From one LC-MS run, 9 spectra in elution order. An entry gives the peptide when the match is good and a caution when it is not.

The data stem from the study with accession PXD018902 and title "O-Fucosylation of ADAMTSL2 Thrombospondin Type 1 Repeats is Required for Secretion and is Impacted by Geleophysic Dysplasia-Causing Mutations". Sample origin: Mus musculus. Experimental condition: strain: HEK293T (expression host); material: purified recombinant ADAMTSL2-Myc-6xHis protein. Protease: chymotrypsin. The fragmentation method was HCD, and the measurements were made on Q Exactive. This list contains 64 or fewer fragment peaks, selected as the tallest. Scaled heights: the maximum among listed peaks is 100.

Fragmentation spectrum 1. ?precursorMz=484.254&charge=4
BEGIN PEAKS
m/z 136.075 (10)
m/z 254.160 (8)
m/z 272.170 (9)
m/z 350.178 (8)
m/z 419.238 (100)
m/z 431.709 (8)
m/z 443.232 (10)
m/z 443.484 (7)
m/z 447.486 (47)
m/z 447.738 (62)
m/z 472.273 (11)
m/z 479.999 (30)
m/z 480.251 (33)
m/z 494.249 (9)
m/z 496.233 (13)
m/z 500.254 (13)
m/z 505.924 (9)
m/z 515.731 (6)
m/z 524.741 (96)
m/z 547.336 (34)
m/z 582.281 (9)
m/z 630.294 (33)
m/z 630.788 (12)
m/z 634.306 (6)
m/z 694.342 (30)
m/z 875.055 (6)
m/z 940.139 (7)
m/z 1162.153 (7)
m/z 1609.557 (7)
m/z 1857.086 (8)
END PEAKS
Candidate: GRGR[Methyl]EEYEGPNKKPRF
Reliability: 0.15
Close rivals: GR[Methyl]GREEYEGPNKKPRF, 0.15; another sequence or form, 0.70
Peaks accounted for under the best match: {"419.24": "y3", "547.34": "y4", "472.27": "y8^2+", "350.18": "b6^2+", "431.71": "b7^2+", "496.23": "b8^2+", "524.74": "b9^2+", "630.29": "b11^2+", "694.34": "b12^2+", "505.92": "b13^3+", "515.73": "b9-H2O^2+", "480.00": "prec-NH3^4+", "254.16": "internal PR", "136.08": "Imm-Y", "480.25": "prec-NH3^4+ iso1"}

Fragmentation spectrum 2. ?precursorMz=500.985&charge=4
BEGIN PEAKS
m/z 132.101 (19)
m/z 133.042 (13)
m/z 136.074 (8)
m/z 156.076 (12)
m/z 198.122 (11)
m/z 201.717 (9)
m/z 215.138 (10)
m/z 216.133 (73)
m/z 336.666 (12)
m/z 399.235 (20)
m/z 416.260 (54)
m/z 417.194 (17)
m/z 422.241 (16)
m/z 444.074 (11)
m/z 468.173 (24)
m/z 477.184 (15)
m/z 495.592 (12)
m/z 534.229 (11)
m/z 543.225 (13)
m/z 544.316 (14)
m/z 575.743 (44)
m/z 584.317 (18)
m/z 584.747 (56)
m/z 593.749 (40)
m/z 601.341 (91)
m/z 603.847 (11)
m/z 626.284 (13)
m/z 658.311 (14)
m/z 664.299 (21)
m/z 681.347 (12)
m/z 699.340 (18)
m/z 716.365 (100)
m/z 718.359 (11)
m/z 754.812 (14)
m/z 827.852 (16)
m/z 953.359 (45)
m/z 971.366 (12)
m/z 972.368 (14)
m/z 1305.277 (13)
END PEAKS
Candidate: SKPC[Carbamidomethyl]DLHC[Carbamidomethyl]STVDGQRQL
Reliability: 0.99
Formula: C80H133N27O29S2; Backbone bonds with an ion: 8 of 16; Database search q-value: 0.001; Protein match: ADAMTS-like protein 2 (Adamtsl2, Q7TSK7); Position in protein: 145-161; Organism: Mus musculus; Residues whose order the peaks leave open: S1-K2, P3-S9, R15-Q16
Peaks accounted for: {"132.10": "y1", "416.26": "y3", "544.32": "y4", "601.34": "y5", "716.37": "y6", "216.13": "b2", "543.23": "b9^2+", "593.75": "b10^2+", "399.24": "y3-NH3", "584.32": "y5-NH3", "699.34": "y6-NH3", "198.12": "b2-H2O", "584.75": "b10-H2O^2+", "133.04": "Imm-C(cam)"}

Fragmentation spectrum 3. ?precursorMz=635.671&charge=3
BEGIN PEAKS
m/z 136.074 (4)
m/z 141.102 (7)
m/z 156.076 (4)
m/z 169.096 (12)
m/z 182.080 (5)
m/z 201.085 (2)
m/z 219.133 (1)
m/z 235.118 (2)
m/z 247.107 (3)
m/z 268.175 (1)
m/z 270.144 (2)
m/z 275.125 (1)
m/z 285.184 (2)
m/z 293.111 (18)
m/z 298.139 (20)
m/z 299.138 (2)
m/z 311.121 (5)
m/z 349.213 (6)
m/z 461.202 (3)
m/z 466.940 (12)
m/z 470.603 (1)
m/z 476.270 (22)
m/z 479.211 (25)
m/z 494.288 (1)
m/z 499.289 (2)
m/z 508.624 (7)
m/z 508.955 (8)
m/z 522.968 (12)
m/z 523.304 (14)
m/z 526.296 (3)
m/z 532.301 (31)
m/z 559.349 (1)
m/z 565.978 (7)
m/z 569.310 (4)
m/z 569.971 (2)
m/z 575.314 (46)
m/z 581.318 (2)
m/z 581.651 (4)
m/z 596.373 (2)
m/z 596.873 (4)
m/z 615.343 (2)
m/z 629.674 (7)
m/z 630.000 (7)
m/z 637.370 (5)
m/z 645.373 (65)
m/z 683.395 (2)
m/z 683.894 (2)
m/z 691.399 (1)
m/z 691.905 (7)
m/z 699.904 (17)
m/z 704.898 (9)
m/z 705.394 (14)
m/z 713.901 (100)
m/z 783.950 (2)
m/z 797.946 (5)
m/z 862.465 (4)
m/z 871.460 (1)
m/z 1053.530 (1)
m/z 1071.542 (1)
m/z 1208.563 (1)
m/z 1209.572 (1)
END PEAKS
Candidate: KRQRQPPLLGDHPAEY
Reliability: 0.90
Formula: C84H133N27O24; Backbone bonds with an ion: 7 of 15; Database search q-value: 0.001; Protein match: Heterogeneous nuclear ribonucleoprotein L (Hnrnpl, Q8R081); Position in protein: 299-314; Organism: Mus musculus; Residues whose order the peaks leave open: K1-R4, P6-L9, G10-D11, P13-A14
Peaks accounted for: {"182.08": "y1", "311.12": "y2", "479.21": "y4", "285.18": "b4^2+", "349.21": "b5^2+", "559.35": "b9^2+", "645.37": "b11^2+", "713.90": "b12^2+", "797.95": "b14^2+", "862.47": "b15^2+", "293.11": "y2-H2O", "461.20": "y4-H2O", "268.18": "b2-NH3", "494.29": "b8-NH3^2+", "704.90": "b12-H2O^2+", "705.39": "b12-NH3^2+", "629.67": "prec-H2O^3+", "630.00": "prec-NH3^3+", "141.10": "internal PA-CO", "169.10": "internal PA", "201.09": "internal AE", "235.12": "internal HP", "298.14": "internal PAE", "136.07": "Imm-Y"}

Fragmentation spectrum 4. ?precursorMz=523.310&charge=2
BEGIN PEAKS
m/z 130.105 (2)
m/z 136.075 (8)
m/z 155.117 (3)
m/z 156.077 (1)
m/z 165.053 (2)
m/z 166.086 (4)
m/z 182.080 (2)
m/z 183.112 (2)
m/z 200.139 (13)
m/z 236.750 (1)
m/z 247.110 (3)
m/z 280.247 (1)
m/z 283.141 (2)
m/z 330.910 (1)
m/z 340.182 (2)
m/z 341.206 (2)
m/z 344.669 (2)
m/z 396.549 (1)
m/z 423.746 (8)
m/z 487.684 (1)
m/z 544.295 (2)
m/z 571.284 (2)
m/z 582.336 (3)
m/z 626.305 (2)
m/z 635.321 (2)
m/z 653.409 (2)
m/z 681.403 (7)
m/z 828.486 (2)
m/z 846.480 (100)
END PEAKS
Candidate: AKPTRLNVF
Reliability: 0.65
Close rivals: another sequence or form, 0.35
Peaks accounted for: {"166.09": "y1", "846.48": "y7", "423.75": "y7^2+", "200.14": "b2", "828.49": "y7-H2O", "183.11": "b2-NH3", "582.34": "internal PTRLN", "681.40": "internal PTRLNV"}

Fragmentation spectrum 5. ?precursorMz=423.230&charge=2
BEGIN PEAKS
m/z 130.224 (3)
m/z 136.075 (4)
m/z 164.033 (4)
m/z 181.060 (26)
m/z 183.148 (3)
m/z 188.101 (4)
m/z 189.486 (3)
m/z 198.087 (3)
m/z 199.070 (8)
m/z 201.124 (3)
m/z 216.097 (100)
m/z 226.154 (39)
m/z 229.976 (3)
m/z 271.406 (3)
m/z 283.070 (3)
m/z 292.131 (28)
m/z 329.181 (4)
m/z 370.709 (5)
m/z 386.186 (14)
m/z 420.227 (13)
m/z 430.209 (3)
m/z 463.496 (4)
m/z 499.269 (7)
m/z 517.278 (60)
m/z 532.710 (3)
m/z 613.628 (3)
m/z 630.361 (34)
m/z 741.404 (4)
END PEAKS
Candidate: NTLC[Carbamidomethyl]PIK
Reliability: 0.35
Close rivals: another sequence or form, 0.65
Peaks accounted for: {"517.28": "y4", "630.36": "y5", "216.10": "b2", "329.18": "b3", "499.27": "y4-H2O", "198.09": "b2-H2O", "199.07": "b2-NH3", "188.10": "a2"}

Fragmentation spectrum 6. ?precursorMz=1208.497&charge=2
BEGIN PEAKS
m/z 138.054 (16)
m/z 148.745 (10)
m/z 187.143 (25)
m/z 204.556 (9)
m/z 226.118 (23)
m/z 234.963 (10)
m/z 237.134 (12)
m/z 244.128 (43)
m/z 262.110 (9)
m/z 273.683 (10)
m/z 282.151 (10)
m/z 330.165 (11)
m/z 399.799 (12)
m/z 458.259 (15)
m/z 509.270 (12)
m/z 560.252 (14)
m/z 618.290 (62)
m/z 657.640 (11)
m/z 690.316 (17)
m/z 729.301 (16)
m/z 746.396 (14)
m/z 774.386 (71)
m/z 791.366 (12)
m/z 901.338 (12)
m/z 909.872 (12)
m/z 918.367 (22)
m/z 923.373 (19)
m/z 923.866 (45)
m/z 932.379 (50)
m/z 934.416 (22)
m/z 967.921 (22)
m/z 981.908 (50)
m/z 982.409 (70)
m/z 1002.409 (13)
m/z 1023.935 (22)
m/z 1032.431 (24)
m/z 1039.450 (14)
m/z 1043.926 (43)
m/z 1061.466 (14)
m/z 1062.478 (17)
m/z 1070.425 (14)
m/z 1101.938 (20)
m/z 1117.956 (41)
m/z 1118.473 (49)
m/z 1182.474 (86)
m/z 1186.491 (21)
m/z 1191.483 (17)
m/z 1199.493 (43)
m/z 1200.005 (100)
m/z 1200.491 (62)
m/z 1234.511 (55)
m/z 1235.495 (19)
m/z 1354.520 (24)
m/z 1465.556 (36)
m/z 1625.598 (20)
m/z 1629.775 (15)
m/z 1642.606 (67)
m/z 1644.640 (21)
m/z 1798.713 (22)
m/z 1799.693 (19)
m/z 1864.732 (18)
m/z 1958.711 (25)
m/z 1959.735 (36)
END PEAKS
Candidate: TLDKC[Carbamidomethyl]GVC[Carbamidomethyl]QGDGSSC[Carbamidomethyl]THVTGNY
Reliability: 0.99
Formula: C95H150N30O38S3; Backbone bonds with an ion: 13 of 21; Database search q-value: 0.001; Protein match: ADAMTS-like protein 2 (Adamtsl2, Q7TSK7); Position in protein: 199-220; Organism: Mus musculus; Residues whose order the peaks leave open: T1-D3, G6-V7, G10-D11, G12-C15, G20-N21
Peaks accounted for: {"690.32": "y6", "791.37": "y7", "1182.47": "y11", "1354.52": "y13", "1642.61": "y15", "1798.71": "y17", "1958.71": "y18", "1043.93": "y19^2+", "330.17": "b3", "458.26": "b4", "618.29": "b5", "774.39": "b7", "934.42": "b8", "1062.48": "b9", "1234.51": "b11", "932.38": "b17^2+", "981.91": "b18^2+", "1032.43": "b19^2+", "1117.96": "b21^2+", "1465.56": "y14-NH3", "1625.60": "y15-NH3", "923.37": "b17-H2O^2+", "923.87": "b17-NH3^2+", "1023.94": "b19-NH3^2+", "187.14": "a2", "1199.49": "prec-H2O^2+", "1200.01": "prec-NH3^2+", "237.13": "internal HV", "244.13": "internal DK", "982.41": "b18^2+ iso1"}

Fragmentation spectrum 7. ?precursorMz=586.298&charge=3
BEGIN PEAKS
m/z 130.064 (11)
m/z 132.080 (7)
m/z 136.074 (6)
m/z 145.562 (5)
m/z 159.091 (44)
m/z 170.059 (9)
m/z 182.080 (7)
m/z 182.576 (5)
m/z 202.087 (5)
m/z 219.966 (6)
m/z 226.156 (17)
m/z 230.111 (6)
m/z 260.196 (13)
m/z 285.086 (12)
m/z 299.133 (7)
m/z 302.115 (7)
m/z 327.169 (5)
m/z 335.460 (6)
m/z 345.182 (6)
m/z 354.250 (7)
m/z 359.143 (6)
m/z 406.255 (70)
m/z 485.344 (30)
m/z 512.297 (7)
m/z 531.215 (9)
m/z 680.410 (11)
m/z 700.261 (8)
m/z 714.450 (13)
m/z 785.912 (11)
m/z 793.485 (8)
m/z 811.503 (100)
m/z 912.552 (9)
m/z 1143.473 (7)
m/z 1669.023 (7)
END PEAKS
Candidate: WDQTADQTPGATPKKL
Reliability: 0.99
Formula: C77H121N21O26; Backbone bonds with an ion: 8 of 15; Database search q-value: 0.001; Protein match: Splicing factor 3B subunit 1 (Sf3b1, Q99NB9); Position in protein: 200-215; Organism: Mus musculus; Residues whose order the peaks leave open: Q3-T4, A5-Q7, G10-T12, P13-K14, K15-L16
Peaks accounted for: {"260.20": "y2", "485.34": "y4", "714.45": "y7", "811.50": "y8", "406.26": "y8^2+", "912.55": "y9", "785.91": "y15^2+", "302.12": "b2", "531.22": "b4", "793.49": "y8-H2O", "512.30": "y10-NH3^2+", "700.26": "b6-NH3", "226.16": "internal PK", "230.11": "internal QT", "354.25": "internal PKK", "159.09": "Imm-W"}

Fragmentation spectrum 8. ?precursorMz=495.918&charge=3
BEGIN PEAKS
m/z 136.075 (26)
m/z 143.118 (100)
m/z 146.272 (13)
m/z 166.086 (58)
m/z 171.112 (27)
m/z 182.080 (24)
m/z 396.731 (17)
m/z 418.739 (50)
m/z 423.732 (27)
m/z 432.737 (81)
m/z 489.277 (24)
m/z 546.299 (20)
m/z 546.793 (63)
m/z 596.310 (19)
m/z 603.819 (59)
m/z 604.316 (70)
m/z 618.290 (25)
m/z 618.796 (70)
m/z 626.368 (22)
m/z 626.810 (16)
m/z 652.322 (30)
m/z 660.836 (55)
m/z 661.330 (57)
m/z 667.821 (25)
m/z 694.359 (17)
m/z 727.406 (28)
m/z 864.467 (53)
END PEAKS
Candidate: AVDRAITHLNN[Deamidated]NF
Reliability: 0.55
Close rivals: AVDRAITHLN[Deamidated]NNF, 0.35; AVDRAITHLNNN[Deamidated]F, 0.05
Protein match: Heterogeneous nuclear ribonucleoprotein L (Hnrnpl, Q8R081); Position in protein: 428-440; Organism: Mus musculus
Peaks accounted for under the best match: {"166.09": "y1", "171.11": "b2", "626.37": "b6", "727.41": "b7", "864.47": "b8", "432.74": "b8^2+", "489.28": "b9^2+", "546.30": "b10^2+", "603.82": "b11^2+", "660.84": "b12^2+", "423.73": "b8-H2O^2+", "652.32": "b12-NH3^2+", "143.12": "a2", "604.32": "b11^2+ iso1"}

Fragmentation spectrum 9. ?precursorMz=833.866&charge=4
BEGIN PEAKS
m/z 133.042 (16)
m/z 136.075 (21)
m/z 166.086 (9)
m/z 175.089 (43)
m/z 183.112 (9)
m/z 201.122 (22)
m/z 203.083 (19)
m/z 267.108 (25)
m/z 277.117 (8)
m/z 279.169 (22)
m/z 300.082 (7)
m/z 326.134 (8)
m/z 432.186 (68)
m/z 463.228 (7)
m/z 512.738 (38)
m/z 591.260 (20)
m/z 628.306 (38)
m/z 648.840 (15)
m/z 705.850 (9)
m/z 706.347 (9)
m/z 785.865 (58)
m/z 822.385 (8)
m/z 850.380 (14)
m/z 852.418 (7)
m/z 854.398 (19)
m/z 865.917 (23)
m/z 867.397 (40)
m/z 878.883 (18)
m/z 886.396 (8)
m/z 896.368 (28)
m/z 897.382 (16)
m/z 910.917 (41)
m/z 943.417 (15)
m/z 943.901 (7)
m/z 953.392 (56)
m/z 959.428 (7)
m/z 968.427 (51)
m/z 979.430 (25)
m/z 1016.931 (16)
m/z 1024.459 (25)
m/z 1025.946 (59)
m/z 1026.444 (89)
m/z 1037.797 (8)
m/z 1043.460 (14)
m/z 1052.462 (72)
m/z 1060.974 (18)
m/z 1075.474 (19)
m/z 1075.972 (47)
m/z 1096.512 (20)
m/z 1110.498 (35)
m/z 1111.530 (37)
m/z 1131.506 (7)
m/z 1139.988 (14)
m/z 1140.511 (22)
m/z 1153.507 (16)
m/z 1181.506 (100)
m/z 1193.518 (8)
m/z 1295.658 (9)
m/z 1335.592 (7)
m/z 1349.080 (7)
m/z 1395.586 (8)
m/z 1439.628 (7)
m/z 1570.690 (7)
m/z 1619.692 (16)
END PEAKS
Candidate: AMC[Carbamidomethyl]VRYDGVEVDDSYC[Carbamidomethyl]DALTRPEPVHEF with an M+2 precursor
Reliability: 0.99
Formula: C142H212N38O49S3; Backbone bonds with an ion: 16 of 27; Protein match: ADAMTS-like protein 2 (Adamtsl2, Q7TSK7); Position in protein: 595-622; Organism: Mus musculus; Residues whose order the peaks leave open: A1-M2, C3-D7, A18-R21, P22-E23, P24-V25, H26-E27
Peaks accounted for: {"166.09": "y1", "432.19": "y3", "628.31": "y5", "854.40": "y7", "1295.66": "y11", "705.85": "y12^2+", "785.87": "y13^2+", "867.40": "y14^2+", "910.92": "y15^2+", "968.43": "y16^2+", "1025.95": "y17^2+", "1075.47": "y18^2+", "1139.99": "y19^2+", "1043.46": "y26^3+", "203.08": "b2", "896.37": "b7", "953.39": "b8", "1052.46": "b9", "1181.51": "b10", "591.26": "b10^2+", "1395.59": "b12", "277.12": "y2-H2O", "959.43": "y16-H2O^2+", "1016.93": "y17-H2O^2+", "175.09": "a2", "1024.46": "a9", "1153.51": "a10", "267.11": "internal HE", "463.23": "internal EPVH", "133.04": "Imm-C(cam)", "136.08": "Imm-Y", "706.35": "y12^2+ iso1", "1026.44": "y17^2+ iso1", "1075.97": "y18^2+ iso1"}